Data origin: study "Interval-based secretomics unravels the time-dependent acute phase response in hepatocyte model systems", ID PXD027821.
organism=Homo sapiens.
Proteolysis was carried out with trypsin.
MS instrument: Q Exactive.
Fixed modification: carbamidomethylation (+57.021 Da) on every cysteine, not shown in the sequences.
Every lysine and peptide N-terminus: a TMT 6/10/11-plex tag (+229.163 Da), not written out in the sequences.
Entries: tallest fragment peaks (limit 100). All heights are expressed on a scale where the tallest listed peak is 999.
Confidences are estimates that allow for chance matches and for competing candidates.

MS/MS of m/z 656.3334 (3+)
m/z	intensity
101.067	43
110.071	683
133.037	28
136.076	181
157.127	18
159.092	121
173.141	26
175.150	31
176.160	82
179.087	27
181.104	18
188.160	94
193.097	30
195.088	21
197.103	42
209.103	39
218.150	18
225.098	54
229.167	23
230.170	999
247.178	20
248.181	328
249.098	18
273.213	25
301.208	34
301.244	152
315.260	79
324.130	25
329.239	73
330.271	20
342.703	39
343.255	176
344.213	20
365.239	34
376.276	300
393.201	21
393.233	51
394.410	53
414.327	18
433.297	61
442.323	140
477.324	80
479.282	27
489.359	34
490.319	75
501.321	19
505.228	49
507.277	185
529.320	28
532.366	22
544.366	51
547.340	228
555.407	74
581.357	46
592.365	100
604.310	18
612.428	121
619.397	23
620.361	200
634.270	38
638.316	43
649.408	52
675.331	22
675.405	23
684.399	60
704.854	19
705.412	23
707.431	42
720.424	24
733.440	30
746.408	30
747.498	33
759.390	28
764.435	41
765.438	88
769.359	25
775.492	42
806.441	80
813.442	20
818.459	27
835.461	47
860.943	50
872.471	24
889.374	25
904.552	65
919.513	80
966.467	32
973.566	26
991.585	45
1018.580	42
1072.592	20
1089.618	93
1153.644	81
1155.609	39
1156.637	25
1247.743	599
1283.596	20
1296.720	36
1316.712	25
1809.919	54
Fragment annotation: 376.276 (y1 +K) | 490.319 (y2 +N) | 547.340 (y3 +G) | 684.399 (y4 +H) | 342.703 (y4++) | 813.442 (y5 +E) | 393.233 (b1 +Y) | 507.277 (b2 +N) | 620.361 (b3 +I) | 806.441 (b4 +W) | 966.467 (b5 +C) | 1283.596 (b8 +STE) | 365.239 (a1) | 479.282 (a2) | 592.365 (a3) | 324.130 (int(EHG)) | 110.071 (imm(H)) | 136.076 (imm(Y)) | 159.092 (imm(W)) | 230.170 (whole tag)
Sequence: YNIWCSTEHGNK
Assignment confidence: high, 99%
Chemical formula: C81[13C]8H133N21[15N]2O25S; Monoisotopic mass: 1965.9773 Da; Mass error: +0.6 ppm; Explained intensity: 44%; Cleavages seen: 10 of 11; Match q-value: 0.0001; Protein match: YTH domain-containing family protein 2 (YTHDF2, Q9Y5A9); Location: 429-440; Residues whose order the peaks leave open: S6-T7